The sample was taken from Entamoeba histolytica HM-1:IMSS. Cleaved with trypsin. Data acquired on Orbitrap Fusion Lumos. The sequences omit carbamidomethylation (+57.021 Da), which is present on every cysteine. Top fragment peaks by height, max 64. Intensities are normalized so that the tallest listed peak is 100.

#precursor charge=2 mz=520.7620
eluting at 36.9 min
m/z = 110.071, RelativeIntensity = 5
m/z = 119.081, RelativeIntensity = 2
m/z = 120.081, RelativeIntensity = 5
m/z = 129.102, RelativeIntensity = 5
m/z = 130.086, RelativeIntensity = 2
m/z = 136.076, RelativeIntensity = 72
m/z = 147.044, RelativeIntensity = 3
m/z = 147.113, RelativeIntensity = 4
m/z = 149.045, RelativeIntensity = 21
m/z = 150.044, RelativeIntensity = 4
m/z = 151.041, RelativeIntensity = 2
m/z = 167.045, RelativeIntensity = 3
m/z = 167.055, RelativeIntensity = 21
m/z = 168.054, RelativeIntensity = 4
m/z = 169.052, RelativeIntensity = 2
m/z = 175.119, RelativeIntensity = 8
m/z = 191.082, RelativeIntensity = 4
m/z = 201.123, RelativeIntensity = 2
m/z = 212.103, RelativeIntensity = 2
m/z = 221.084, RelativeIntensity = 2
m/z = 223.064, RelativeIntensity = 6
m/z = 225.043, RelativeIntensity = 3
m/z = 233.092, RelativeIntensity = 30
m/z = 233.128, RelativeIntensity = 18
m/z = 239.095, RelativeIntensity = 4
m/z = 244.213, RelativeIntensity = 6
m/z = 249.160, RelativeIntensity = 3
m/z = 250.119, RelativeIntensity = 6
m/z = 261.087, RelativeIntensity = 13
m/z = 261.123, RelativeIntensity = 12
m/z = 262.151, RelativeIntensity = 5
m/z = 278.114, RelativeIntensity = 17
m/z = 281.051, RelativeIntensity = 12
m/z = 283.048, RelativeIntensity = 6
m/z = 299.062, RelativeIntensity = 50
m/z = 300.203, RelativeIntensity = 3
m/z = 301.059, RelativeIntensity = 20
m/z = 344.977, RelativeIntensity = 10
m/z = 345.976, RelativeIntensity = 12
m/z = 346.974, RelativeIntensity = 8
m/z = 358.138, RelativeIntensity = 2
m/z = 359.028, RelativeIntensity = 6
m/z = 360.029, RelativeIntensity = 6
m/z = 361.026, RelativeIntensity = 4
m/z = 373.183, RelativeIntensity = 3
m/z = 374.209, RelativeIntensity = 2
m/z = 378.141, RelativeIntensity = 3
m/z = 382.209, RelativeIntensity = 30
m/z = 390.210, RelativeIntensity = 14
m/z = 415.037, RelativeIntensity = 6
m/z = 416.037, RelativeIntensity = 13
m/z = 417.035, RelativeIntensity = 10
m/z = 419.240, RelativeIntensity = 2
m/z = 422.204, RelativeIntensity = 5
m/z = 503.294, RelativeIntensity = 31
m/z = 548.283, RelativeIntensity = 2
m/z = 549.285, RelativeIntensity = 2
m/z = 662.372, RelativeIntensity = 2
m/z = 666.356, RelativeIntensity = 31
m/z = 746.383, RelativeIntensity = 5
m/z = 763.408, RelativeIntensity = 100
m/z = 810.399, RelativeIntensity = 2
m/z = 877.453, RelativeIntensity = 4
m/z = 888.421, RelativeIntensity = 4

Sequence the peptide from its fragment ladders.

Precursor (2+) at m/z 520.7620: neutral mass 1039.509 Da.

y series from the C-terminal end, starting value H2O + H+ (19.018):
y1 175.119: +156.101 = R
y2 262.151: +87.032 = S
y3 390.210: +128.059 = Q
y4 503.294: +113.084 = L/I
y5 666.356: +163.062 = Y
y6 763.408: +97.052 = P
y7 877.453: +114.045 = N
From: last y ion; to: whole peptide (MH+); difference: 163.06 = Y

The peptide assignment is YNPYIQSR, for which the calculated mass is 1039.509 Da. Telling L from I takes more than these masses.

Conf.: confident, 99%
Labelled peaks: 175.119 = y1+, 262.151 = y2+, 390.210 = y3+, 503.294 = y4+, 666.356 = y5+, 763.408 = y6+, 382.209 = y6++, 877.453 = y7+, 278.114 = b2+, 373.183 = y3-NH3+, 746.383 = y6-NH3+, 261.087 = b2-NH3+, 358.138 = b3-NH3+, 250.119 = a2+, 212.103 = NP internal, 233.128 = PY-CO internal, 261.123 = PY internal, 374.209 = PYI internal, 136.076 = Y immonium